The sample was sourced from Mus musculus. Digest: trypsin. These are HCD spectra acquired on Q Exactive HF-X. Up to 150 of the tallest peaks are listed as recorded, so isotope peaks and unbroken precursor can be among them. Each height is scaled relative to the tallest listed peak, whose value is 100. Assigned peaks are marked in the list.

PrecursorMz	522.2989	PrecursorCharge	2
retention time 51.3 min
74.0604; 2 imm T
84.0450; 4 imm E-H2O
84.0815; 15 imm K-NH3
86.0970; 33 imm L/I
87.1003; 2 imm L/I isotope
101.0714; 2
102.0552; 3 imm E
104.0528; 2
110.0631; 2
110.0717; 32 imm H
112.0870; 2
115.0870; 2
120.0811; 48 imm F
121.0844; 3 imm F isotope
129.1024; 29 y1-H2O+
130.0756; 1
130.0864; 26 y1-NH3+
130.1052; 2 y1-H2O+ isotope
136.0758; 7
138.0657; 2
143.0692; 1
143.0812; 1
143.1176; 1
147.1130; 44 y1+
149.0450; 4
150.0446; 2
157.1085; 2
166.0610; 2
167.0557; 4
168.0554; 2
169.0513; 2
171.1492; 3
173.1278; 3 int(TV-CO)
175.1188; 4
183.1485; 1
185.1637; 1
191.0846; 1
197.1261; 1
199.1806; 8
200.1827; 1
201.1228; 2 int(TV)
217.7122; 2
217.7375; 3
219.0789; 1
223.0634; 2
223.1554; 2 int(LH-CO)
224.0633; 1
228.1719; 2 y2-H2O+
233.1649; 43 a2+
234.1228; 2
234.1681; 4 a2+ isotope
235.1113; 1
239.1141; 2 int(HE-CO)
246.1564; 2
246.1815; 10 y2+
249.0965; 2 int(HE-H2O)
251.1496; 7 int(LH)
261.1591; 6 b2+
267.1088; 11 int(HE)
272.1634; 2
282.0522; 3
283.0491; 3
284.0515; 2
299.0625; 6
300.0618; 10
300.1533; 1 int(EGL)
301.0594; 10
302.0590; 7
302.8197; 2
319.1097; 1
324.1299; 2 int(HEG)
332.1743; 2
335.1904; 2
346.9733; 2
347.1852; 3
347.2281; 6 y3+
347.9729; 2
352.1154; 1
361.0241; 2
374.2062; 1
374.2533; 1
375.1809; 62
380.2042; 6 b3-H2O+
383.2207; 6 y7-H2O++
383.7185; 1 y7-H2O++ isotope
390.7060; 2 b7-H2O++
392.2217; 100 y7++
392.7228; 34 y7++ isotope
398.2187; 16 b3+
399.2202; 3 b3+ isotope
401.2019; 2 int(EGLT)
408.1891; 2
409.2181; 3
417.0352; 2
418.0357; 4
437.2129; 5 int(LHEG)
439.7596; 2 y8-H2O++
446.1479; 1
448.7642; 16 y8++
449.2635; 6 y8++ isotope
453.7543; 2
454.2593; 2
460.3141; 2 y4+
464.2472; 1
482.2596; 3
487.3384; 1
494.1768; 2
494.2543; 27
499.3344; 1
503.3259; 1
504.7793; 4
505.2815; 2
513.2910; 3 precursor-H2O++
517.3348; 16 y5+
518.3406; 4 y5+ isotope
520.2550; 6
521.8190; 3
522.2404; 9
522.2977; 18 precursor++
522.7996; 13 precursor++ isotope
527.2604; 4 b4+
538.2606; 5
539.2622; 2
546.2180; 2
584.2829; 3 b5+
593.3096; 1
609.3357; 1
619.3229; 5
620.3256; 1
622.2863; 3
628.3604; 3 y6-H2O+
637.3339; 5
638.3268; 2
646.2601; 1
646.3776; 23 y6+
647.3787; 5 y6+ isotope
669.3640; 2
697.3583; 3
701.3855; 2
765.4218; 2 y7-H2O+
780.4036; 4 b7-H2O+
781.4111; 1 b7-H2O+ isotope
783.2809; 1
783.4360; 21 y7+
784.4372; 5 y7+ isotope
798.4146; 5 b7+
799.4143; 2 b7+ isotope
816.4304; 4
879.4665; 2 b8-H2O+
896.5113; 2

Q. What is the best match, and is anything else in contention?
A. FLHEGLTVK
Certainty: 99%

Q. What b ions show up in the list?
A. b2, b3, b4, b5 and b7.

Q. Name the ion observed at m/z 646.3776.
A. The ion at m/z 646.3776 is y6+, corresponding to the last 6 residues (EGLTVK), charge 1+.

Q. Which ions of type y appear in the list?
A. y1, y2, y3, y4, y5, y6, y7 and y8.